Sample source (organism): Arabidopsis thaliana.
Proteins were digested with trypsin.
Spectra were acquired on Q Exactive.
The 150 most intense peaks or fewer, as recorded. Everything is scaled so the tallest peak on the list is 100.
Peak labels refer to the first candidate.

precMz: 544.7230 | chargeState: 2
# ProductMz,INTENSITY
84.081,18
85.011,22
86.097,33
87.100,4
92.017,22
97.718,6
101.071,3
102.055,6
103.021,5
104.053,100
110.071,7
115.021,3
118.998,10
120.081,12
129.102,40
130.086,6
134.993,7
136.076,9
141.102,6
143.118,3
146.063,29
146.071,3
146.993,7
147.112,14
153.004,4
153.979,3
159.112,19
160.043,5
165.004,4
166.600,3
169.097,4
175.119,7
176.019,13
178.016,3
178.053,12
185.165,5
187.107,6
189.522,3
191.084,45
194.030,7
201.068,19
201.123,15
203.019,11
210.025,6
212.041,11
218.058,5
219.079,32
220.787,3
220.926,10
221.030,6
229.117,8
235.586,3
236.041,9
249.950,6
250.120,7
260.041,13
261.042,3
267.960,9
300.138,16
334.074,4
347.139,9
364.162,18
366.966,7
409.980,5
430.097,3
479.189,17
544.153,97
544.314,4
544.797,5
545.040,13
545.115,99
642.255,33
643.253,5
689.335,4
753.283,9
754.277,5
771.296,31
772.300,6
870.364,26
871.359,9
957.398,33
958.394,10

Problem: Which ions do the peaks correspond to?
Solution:
| m/z | ion |
|---|---|
| 147.112 | y1 +K |
| 250.120 | y2 +C |
| 364.162 | y3 +N |
| 479.189 | y4 +D |
| 642.255 | y5 +Y |
| 771.296 | y6 +E |
| 870.364 | y7 +V |
| 957.398 | y8 +S |
| 219.079 | b2 +MS |
| 129.102 | y1-H2O |
| 130.086 | y1-NH3 |
| 347.139 | y3-NH3 |
| 753.283 | y6-H2O |
| 754.277 | y6-NH3 |
| 201.068 | b2-H2O |
| 300.138 | b3-H2O |
| 191.084 | a2 |
| 159.112 | int. SV-CO |
| 169.097 | int. SV-H2O |
| 187.107 | int. SV |
| 201.123 | int. VE-CO |
| 218.058 | int. NC |
| 229.117 | int. VE |
| 84.081 | imm K-NH3 |
| 102.055 | imm E |
| 104.053 | imm M |
| 136.076 | imm Y |
| 643.253 | y5+i |
| 772.300 | y6+i |
| 958.394 | y8+i |

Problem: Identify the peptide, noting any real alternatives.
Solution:
1. MSVEYDNCK: confident

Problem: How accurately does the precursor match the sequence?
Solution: A theoretical m/z of 544.7230 puts the error at 0.0 ppm.

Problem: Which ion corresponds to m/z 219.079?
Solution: For m/z 219.079, the assignment is b2: the first 2 residues (MS), charge 1+.